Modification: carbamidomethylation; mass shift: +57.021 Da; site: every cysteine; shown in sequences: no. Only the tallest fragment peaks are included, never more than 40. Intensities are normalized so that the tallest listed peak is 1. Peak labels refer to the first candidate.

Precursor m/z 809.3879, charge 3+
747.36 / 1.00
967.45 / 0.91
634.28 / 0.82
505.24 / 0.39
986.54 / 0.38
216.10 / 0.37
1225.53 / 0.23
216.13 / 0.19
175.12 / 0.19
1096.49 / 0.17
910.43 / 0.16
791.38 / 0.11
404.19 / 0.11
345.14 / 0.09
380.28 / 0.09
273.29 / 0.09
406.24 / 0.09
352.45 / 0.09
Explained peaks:
| m/z | ion |
|---|---|
| 175.12 | y1 |
| 404.19 | y3 |
| 505.24 | y4 |
| 634.28 | y5 |
| 747.36 | y6 |
| 910.43 | y7 |
| 967.45 | y8 |
| 1096.49 | y9 |
| 1225.53 | y10 |
| 216.13 | b2 |
| 986.54 | b9 |
| 216.10 | int(TN) |
| 345.14 | int(TNE) |
Sequences that fit:
1. SKPFENLGITNEEGYIETNDR, 0.99
Modifications: none | Elemental formula: C104H160N28O39 | Calculated monoisotopic mass: 2425.1397 Da | Intensity explained: 91% | Backbone bonds with an ion: 11 of 20 | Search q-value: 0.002 | Source protein: Thioredoxin reductase (trxB, P80880) | Location: 245-265 | Precursor neutral mass: 2425.142 Da

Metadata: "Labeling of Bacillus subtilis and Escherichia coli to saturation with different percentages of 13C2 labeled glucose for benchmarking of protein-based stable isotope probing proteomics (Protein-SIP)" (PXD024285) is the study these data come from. The study's record names Escherichia coli and Bacillus subtilis subsp. subtilis 6051-HGW. Sample conditions: strain: ATCC 6051; material: cells; medium: Bacillus minimal medium with glucose; treatment: glucose-2-13C labeling; dose: 0% 13C2 glucose (natural abundance). The protease used was trypsin. The peptide ions were fragmented by HCD; the mass spectrometer was Q Exactive Plus.